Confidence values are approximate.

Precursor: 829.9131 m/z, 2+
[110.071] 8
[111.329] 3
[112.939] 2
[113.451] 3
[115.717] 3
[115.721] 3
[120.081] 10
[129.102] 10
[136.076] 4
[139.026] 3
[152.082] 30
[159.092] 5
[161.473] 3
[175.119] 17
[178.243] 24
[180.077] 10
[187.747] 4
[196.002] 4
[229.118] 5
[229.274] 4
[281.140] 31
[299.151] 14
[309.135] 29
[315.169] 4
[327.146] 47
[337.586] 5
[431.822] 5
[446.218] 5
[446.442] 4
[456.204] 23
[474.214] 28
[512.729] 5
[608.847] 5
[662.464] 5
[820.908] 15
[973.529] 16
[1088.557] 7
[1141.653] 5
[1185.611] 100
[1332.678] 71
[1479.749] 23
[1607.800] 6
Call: [Acetyl]-HFFPDTIEVAIGDR
Match confidence: 40%
Explained peaks: y(1) at 175.119, y(9) at 973.529, y(10) at 1088.557, y(11) at 1185.611, y(12) at 1332.678, y(13) at 1479.749, b(1) at 180.077, b(2) at 327.146, b(3) at 474.214, b(2)-H2O at 309.135, b(3)-H2O at 456.204, a(1) at 152.082, a(2) at 299.151, a(3) at 446.218, p-H2O 2+ at 820.908, int EV at 229.118, imm(H) at 110.071, imm(F) at 120.081

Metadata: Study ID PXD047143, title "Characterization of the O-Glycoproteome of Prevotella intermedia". Derived from Prevotella intermedia ATCC 25611 = DSM 20706. Digest: trypsin. Note that the data were acquired on Orbitrap Fusion Lumos with HCD fragmentation.